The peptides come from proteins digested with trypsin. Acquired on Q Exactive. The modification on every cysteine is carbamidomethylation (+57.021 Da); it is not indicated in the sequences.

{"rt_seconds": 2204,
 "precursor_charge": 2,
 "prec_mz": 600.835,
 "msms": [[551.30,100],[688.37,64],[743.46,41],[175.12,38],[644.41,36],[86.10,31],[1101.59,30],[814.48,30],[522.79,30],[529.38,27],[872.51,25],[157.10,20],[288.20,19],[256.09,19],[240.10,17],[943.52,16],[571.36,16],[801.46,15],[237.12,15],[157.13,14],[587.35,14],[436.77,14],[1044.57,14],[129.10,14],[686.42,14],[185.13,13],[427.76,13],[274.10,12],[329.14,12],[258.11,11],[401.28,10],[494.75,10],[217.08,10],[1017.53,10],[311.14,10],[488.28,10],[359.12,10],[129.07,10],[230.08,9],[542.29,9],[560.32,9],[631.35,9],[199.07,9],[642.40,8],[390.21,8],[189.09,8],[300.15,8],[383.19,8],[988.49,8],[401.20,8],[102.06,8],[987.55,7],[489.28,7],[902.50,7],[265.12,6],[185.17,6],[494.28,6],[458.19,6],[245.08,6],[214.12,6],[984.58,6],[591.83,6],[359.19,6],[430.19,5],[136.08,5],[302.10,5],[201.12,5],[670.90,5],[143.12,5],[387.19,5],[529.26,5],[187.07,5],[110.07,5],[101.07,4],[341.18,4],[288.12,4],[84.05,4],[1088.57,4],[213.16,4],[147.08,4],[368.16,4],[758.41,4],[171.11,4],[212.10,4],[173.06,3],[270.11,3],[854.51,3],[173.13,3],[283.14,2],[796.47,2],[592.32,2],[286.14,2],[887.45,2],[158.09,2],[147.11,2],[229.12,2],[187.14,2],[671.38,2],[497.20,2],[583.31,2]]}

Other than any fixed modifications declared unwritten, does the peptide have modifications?
Nope.

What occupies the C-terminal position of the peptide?
R (arginine).

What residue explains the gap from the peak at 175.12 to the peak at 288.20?
The gap comes to 113.08. The residue that fits is leucine or isoleucine (L/I), residue mass 113.08.

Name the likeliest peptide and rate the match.
VGGDEVDKLLR 0.99

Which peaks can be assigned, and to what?
84.05 = imm. E-H2O, 86.10 = imm. L/I, 102.06 = imm. E, 129.10 = a2, 157.10 = b2, 158.09 = y1-NH3, 173.06 = int(GD), 175.12 = y1, 201.12 = int(EV-CO), 214.12 = b3, 217.08 = int(DE-CO), 229.12 = int(EV), 230.08 = int(GGD), 245.08 = int(DE), 288.20 = y2, 302.10 = int(GDE), 311.14 = b4-H2O, 329.14 = b4, 359.12 = int(GGDE), 401.28 = y3, 427.76 = y7-H2O^2+, 430.19 = a5, 436.77 = y7^2+, 458.19 = b5, 494.28 = y8^2+, 522.79 = y9^2+, 529.38 = y4, 542.29 = y10-H2O^2+, 551.30 = y10^2+, 591.83 = precursor-H2O^2+, 592.32 = precursor-NH3^2+, 644.41 = y5, 854.51 = y7-H2O, 872.51 = y7, 987.55 = y8, 1044.57 = y9, 1101.59 = y10
Probable second peptide in the scan: LADTLGAAVGASR/2 at m/z 601.33, with 185.13 = b2, 300.15 = b3, 390.21 = y4, 401.20 = b4, 489.28 = y5, 560.32 = y6, 631.35 = y7, 688.37 = y8, 801.46 = y9, 1017.53 = y11, 1088.57 = y12